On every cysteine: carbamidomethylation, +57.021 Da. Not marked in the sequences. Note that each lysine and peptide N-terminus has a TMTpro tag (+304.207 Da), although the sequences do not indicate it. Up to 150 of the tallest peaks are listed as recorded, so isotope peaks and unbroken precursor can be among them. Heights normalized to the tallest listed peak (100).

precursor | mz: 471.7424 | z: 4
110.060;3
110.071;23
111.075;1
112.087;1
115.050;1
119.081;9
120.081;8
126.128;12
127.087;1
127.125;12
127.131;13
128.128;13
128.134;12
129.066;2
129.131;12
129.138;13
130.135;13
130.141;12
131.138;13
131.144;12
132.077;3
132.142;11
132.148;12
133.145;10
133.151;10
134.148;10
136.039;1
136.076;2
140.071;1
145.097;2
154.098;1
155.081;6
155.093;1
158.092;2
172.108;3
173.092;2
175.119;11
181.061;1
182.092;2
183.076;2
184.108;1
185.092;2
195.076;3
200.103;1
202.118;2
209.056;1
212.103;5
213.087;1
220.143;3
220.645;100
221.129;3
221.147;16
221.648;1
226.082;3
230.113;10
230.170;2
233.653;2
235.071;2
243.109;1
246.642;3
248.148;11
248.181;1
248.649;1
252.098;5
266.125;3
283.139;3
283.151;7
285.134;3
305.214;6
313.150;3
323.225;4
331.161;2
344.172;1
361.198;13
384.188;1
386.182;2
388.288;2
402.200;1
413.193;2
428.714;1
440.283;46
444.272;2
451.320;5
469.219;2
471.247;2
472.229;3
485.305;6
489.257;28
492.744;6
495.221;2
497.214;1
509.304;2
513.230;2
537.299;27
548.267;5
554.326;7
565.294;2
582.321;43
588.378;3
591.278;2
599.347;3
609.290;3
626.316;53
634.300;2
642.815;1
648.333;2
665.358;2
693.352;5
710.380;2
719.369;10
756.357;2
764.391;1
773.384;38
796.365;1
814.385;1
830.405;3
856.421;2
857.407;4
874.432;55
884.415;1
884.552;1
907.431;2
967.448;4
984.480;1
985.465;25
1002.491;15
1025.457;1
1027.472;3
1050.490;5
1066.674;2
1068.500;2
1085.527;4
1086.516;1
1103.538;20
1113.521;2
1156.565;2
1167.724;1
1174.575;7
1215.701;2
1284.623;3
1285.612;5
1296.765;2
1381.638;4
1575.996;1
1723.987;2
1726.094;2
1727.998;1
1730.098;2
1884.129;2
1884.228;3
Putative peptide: YNQATQTFHQWR (0.99)
PTMs: only the fixed ones
Elemental formula: C79[13C]7H123N23[15N]2O23
Calculated mass: 1882.9399 Da
Precursor error: +0.3 ppm
Backbone bonds with an ion: 10 of 11
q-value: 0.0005
Observed mass: 1882.940 Da
Order taken from the database: Y1-N2
Assigned peaks:
* 874.432 = y6
* 626.316 = y4
* 440.283 = a1
* 582.321 = b2
* 773.384 = y5
* 489.257 = y3
* 985.465 = y7-NH3
* 110.071 = H immonium
* 1103.538 = y8
* 1002.491 = y7
* 361.198 = y2
* 128.128 = reporter ion
* 131.138 = reporter ion
* 129.138 = reporter ion
* 127.131 = reporter ion
* 130.135 = reporter ion
* 126.128 = reporter ion
* 127.125 = reporter ion
* 129.131 = reporter ion
* 130.141 = reporter ion
* 131.144 = reporter ion
* 132.148 = reporter ion
* 128.134 = reporter ion
* 175.119 = y1
* 132.142 = reporter ion
* 134.148 = reporter ion
* 230.113 = int TQ
* 133.151 = reporter ion
* 133.145 = reporter ion
* 120.081 = F immonium
* 1174.575 = y9
* 554.326 = a2
* 492.744 = y7-H2O++
* 305.214 = intact tag
* 155.081 = int AT-H2O
* 693.352 = b3-NH3
* 1285.612 = y10-NH3
* 212.103 = int TQ-H2O
* 1085.527 = y8-H2O
* 857.407 = y6-NH3
* 266.125 = int HQ
* 1284.623 = y10-H2O
* 609.290 = y4-NH3
* 313.150 = int TQT-H2O
* 172.108 = int QA-CO
* 285.134 = int FH
* 331.161 = int TQT
* 1156.565 = y9-H2O
* 158.092 = y1-NH3
* 565.294 = b2-NH3
* 413.193 = int FHQ
* 145.097 = int AT-CO
* 756.357 = y5-NH3
* 710.380 = b3
* 136.076 = Y immonium
* 471.247 = y3-H2O
* 386.182 = int TFH
* 173.092 = int AT
* 202.118 = int TQ-CO
* 856.421 = y6-H2O
* 428.714 = y6-H2O++
* 344.172 = y2-NH3
* 642.815 = y10-H2O++
* 402.200 = int ATQT
* 1086.516 = y8-NH3
* 243.109 = int NQ
* 111.075 = H immonium iso1
* 200.103 = int QA
* 112.087 = R-NH3 immonium
* 764.391 = b4-NH3
* 984.480 = y7-H2O

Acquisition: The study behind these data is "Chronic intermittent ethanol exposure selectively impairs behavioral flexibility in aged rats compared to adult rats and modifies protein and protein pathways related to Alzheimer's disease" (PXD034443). The sample is from Rattus norvegicus. Sample details: material: hippocampus; time: young adult (8 weeks old at start); tmt mix: ethanol gavage and water gavage rats; fraction: 8. Digestion protease: trypsin. The mass spectrometer was Q Exactive HF.